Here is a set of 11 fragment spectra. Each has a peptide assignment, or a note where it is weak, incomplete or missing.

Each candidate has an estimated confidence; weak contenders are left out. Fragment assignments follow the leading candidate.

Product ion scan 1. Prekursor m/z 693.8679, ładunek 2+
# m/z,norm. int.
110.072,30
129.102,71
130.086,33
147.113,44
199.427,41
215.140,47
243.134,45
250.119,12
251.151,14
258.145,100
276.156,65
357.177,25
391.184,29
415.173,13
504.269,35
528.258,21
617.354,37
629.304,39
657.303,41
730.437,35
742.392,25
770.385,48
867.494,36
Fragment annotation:
  147.113 y1+ +K
  276.156 y2+ +E
  391.184 y3+ +D
  504.269 y4+ +L
  617.354 y5+ +I
  730.437 y6+ +L
  867.494 y7+ +H
  243.134 b2+ +LE
  357.177 b3+ +N
  657.303 b5+ +YH
  770.385 b6+ +L
  129.102 y1-H2O+
  130.086 y1-NH3+
  258.145 y2-H2O+
  215.140 a2+
  629.304 a5+
  742.392 a6+
  251.151 int(HL)
  415.173 int(NYH)
  528.258 int(NYHL)
  110.072 imm H
Ranked matches:
#1 LENYHLILDEK	0.99
Precursor error: +1.6 ppm
Explained intensity: 94%
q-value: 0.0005
Specificity: one end was not made by the enzyme
Order taken from the database: L1-E2

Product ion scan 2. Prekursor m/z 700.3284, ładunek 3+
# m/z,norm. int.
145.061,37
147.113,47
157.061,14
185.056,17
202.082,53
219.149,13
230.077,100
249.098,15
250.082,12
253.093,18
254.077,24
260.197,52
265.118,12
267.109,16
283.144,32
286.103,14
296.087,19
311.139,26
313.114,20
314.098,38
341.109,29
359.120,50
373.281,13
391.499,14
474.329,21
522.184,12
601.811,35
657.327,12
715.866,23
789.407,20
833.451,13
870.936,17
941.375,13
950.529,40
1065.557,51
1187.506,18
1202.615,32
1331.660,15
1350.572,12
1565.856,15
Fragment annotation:
  147.113 y1+ +K
  260.197 y2+ +L
  373.281 y3+ +I
  474.329 y4+ +T
  950.529 y9+
  1065.557 y10+ +D
  1202.615 y11+ +H
  601.811 y11++
  1331.660 y12+ +E
  715.866 y13++ +V
  789.407 y14++ +F
  870.936 y15++ +Y
  230.077 b2+ +[+57.0215]-DG
  359.120 b3+ +E
  522.184 b4+ +Y
  657.327 y12-H2O++
  341.109 b3-H2O+
  145.061 a1+
  202.082 a2+
  249.098 int(EH-H2O)
  253.093 int(HD)
  267.109 int(EH)
  283.144 int(YF-CO)
  311.139 int(YF)
Ranked matches:
#1 [+57.0215]-DGEYFVEHDGGNTFTILK	0.45
#2 D[+57.0215]GEYFVEHDGGNTFTILK	0.30
#3 anything else	0.25

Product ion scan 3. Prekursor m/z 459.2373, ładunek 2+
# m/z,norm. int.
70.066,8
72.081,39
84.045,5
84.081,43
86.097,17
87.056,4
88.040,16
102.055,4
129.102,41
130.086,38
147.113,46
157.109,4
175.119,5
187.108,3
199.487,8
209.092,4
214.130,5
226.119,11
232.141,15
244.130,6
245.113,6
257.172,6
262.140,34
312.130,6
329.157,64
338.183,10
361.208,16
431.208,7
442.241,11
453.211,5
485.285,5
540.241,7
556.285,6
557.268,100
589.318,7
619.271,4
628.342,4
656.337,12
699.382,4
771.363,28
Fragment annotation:
  147.113 y1+ +K
  262.140 y2+ +D
  361.208 y3+ +V
  589.318 y5+ +LD
  214.130 b2+ +RG
  329.157 b3+ +N[+0.9840]
  442.241 b4+ +L
  557.268 b5+ +D
  656.337 b6+ +V
  771.363 b7+ +D
  129.102 y1-H2O+
  130.086 y1-NH3+
  244.130 y2-H2O+
  245.113 y2-NH3+
  312.130 b3-NH3+
  540.241 b5-NH3+
  628.342 a6+
  72.081 imm V
  84.081 imm K-NH3
  86.097 imm L/I
  88.040 imm D
Ranked matches:
#1 RGN[+0.9840]LDVDK	0.99
Precursor error: -1.5 ppm
Explained intensity: 82%
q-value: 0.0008
Order taken from the database: R1-G2

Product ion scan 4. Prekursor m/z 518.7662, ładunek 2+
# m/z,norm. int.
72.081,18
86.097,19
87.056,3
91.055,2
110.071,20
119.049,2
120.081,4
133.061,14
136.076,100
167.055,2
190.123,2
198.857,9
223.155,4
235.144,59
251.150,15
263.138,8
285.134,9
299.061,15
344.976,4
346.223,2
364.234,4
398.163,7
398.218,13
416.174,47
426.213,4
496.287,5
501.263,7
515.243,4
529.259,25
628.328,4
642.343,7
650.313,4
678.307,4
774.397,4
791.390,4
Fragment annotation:
  133.061 y1+ +N
  496.287 y4+ +HLI
  774.397 y6+ +MF
  263.138 b2+ +YV
  678.307 b5+ +MFH
  791.390 b6+ +L
  235.144 a2+
  650.313 a5+
  223.155 int(HL-CO)
  251.150 int(HL)
  285.134 int(FH)
  364.234 int(HLI)
  398.218 int(FHL)
  416.174 int(MFH)
  515.243 int(VMFH)
  529.259 int(MFHL)
  72.081 imm V
  86.097 imm L/I
  87.056 imm N
  110.071 imm H
  120.081 imm F
  136.076 imm Y
Ranked matches:
#1 YVMFHLIN	0.70
#2 anything else	0.30

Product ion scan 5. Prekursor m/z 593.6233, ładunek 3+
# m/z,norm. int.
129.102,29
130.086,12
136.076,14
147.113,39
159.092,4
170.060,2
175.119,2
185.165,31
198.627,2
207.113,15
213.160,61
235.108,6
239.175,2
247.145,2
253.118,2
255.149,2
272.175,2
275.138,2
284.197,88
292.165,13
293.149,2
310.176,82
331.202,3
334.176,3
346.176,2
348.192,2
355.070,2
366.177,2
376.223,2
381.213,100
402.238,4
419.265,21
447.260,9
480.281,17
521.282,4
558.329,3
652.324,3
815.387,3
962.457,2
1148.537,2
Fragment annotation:
  175.119 y1+ +R
  521.282 y5+
  652.324 y6+ +M
  815.387 y7+ +Y
  962.457 y8+ +F
  1148.537 y9+ +W
  272.175 a2+
  136.076 imm Y
  159.092 imm W
Ranked matches:
#1 WLSDKWFYMGAAFR picked at isotope +1	0.90
Explained intensity: 6%
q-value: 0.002
Order taken from the database: W1-K5, G10-F13

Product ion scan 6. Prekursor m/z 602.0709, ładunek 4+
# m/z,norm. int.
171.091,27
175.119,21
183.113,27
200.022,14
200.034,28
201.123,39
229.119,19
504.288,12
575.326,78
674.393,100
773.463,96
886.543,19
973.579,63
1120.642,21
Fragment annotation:
  175.119 y1+ +R
  504.288 y4+ +SNK
  575.326 y5+ +A
  674.393 y6+ +V
  773.463 y7+ +V
  886.543 y8+ +I
  973.579 y9+ +S
  1120.642 y10+ +F
  183.113 int(SI-H2O)
  201.123 int(SI)
  229.119 int(LD)
Ranked matches:
#1 GNLDVAKLN[+0.9840]GDWFSIVVASNKR picked at isotope +1	0.70
#2 GN[+0.9840]LDVAKLNGDWFSIVVASNKR picked at isotope +1	0.20

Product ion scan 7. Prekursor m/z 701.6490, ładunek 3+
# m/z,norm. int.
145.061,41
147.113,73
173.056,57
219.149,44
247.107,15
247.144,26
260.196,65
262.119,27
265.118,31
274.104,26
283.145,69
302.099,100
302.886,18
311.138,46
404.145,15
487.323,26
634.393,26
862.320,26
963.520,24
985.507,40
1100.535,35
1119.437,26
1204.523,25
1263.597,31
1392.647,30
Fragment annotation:
  147.113 y1+ +K
  260.196 y2+ +L
  487.323 y4+ +NI
  634.393 y5+ +F
  963.520 y9+
  1100.535 y10+ +D[+21.9819]
  1263.597 y11+ +Y
  1392.647 y12+ +E
  173.056 b2+ +DG
  302.099 b3+ +E
  145.061 a2+
  274.104 a3+
  219.149 int(FV-CO)
  247.144 int(FV)
  262.119 int(FN)
  283.145 int(YF-CO)
  311.138 int(YF)
Ranked matches:
#1 DGEYFVEYDGGNTFNILK with a sodium ion in place of a proton (+21.982 Da) (unlocalised)	0.90

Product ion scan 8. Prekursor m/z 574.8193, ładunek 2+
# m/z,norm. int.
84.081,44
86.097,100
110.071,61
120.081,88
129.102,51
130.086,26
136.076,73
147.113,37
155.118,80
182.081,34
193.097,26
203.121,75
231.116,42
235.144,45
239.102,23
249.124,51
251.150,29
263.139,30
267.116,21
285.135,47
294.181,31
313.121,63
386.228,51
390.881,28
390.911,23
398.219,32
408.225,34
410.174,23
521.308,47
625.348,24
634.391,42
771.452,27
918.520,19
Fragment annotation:
  147.113 y1+ +K
  294.181 y2+ +F
  408.225 y3+ +N
  521.308 y4+ +I
  634.391 y5+ +L
  771.452 y6+ +H
  386.228 y6++
  918.520 y7+ +F
  231.116 b2+ +VM
  129.102 y1-H2O+
  130.086 y1-NH3+
  203.121 a2+
  251.150 int(HL)
  285.135 int(FH)
  398.219 int(FHL)
  84.081 imm K-NH3
  86.097 imm L/I
  110.071 imm H
  120.081 imm F
Ranked matches:
#1 VMFHLINFK	0.99
Precursor error: +2.5 ppm
Explained intensity: 62%
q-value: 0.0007
Specificity: one end was not made by the enzyme
Order taken from the database: V1-M2

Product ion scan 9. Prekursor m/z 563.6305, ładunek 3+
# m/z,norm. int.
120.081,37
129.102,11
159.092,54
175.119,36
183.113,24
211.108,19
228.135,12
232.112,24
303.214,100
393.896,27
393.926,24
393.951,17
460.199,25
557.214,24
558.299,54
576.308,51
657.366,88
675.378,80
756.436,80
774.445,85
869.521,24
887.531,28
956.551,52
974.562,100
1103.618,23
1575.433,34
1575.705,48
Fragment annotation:
  175.119 y1+ +R
  303.214 y2+ +K
  558.299 y5+ +ASN[-17.0265]
  657.366 y6+ +V
  756.436 y7+ +V
  869.521 y8+ +I
  956.551 y9+ +S
  1103.618 y10+ +F
  228.135 b2+ +LN
  211.108 b2-NH3+
  120.081 imm F
  159.092 imm W
Ranked matches:
#1 LNGDWFSIVVASN[-17.0265]KR	0.70
#2 anything else	0.30

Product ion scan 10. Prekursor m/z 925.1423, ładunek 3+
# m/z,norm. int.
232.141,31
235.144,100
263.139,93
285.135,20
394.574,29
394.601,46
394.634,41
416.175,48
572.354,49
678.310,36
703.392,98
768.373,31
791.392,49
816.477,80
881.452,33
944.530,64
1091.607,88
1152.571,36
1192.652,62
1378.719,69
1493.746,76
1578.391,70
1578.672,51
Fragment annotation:
  232.141 y2+ +GR
  572.354 y5+ +NLL
  703.392 y6+ +M
  816.477 y7+ +L
  944.530 y8+ +Q
  1091.607 y9+ +F
  1192.652 y10+ +T
  1378.719 y12+ +GE
  1493.746 y13+ +D
  263.139 b2+ +YV
  678.310 b5+ +MFH
  791.392 b6+ +L
  235.144 a2+
  285.135 int(FH)
  416.175 int(MFH)
Ranked matches:
#1 YVMFHLVNFKDGETFQLMNLLGR picked at isotope +1	0.98
Explained intensity: 74%
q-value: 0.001
Order taken from the database: Y1-V2, M3-H5, V7-K10, G12-E13, N19-L21, G22-R23

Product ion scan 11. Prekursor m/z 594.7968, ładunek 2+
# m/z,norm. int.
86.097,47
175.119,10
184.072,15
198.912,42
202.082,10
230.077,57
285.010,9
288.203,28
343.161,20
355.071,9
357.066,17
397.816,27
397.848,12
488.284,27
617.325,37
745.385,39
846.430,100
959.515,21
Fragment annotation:
  175.119 y1+ +R
  288.203 y2+ +L
  488.284 y4+ +AE
  617.325 y5+ +E
  745.385 y6+ +Q
  846.430 y7+ +T
  959.515 y8+ +I
  230.077 b2+ +ND
  343.161 b3+ +I
  202.082 a2+
  86.097 imm L/I
Ranked matches:
#1 NDITQEAELR	0.99
Precursor error: +0.7 ppm
Explained intensity: 75%
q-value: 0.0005
Specificity: one end was not made by the enzyme
Order taken from the database: N1-D2, A7-E8

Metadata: Source organism: Rattus norvegicus. Enzyme used for proteolysis: trypsin.